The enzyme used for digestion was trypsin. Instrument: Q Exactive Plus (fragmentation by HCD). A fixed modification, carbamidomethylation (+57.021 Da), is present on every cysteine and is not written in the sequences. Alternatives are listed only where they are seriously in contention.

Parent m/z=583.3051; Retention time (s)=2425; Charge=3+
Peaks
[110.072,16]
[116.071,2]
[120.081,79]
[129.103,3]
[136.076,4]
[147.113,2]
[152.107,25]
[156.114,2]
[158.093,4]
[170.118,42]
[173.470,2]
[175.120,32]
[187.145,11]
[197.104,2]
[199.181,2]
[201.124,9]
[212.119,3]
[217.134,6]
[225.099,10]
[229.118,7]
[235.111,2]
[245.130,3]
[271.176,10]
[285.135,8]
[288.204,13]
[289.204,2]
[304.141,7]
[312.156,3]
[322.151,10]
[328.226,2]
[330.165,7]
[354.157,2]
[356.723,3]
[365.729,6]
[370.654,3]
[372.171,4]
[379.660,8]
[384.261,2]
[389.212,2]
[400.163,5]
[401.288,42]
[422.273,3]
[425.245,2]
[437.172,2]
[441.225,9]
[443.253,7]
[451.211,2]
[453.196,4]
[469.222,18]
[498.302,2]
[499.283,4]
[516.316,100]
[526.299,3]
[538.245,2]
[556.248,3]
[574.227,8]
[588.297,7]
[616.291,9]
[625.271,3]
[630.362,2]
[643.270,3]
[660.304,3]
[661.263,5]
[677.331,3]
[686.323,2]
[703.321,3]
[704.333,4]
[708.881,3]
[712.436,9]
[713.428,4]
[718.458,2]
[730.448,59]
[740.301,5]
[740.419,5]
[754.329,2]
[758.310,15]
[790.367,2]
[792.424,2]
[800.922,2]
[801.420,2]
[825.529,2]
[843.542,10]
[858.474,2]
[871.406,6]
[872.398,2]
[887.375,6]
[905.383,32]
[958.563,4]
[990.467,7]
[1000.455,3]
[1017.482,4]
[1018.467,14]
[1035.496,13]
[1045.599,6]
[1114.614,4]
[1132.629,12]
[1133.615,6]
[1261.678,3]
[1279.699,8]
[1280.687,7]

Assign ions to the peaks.
110.072 is imm H | 120.081 is imm F | 158.093 is y1-NH3 | 175.120 is y1 | 197.104 is int(SH-CO) | 201.124 is int(DL-CO) | 217.134 is a2 | 225.099 is int(SH) | 229.118 is int(DL) | 235.111 is b4^2+ | 245.130 is b2 | 271.176 is y2-NH3 | 285.135 is int(HF) | 288.204 is y2 | 304.141 is int(PSH-H2O) | 322.151 is int(PSH) | 328.226 is int(LK(hib)) | 330.165 is int(K(hib)D) | 354.157 is int(SHF-H2O) | 356.723 is y5-H2O^2+ | 365.729 is y5^2+ | 372.171 is int(SHF) | 384.261 is y3-NH3 | 401.288 is y3 | 422.273 is y6^2+ | 437.172 is int(FSSD) | 441.225 is a4 | 443.253 is int(DLK(hib)) | 451.211 is b4-H2O | 453.196 is b8^2+ | 469.222 is b4 | 498.302 is y4-H2O | 499.283 is y4-NH3 | 516.316 is y4 | 588.297 is a5 | 616.291 is b5 | 703.321 is b6 | 708.881 is y11^2+ | 712.436 is y5-H2O | 713.428 is y5-NH3 | 730.448 is y5 | 800.922 is y13^2+ | 801.420 is y13^2+ 13C | 825.529 is y6-H2O | 843.542 is y6 | 887.375 is b8-H2O | 905.383 is b8 | 958.563 is y7 | 990.467 is a9 | 1000.455 is b9-H2O | 1018.467 is b9 | 1045.599 is y8 | 1114.614 is y9-H2O | 1132.629 is y9 | 1261.678 is y10-H2O | 1279.699 is y10

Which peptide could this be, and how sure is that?
FPSHFSSDLK(hib)DLLR
Assignment confidence: 90%

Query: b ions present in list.
b2, b4, b5, b6, b8 and b9.

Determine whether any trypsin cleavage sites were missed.
No, none.

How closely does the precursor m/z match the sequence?
Computed m/z 583.3053, giving -0.4 ppm error.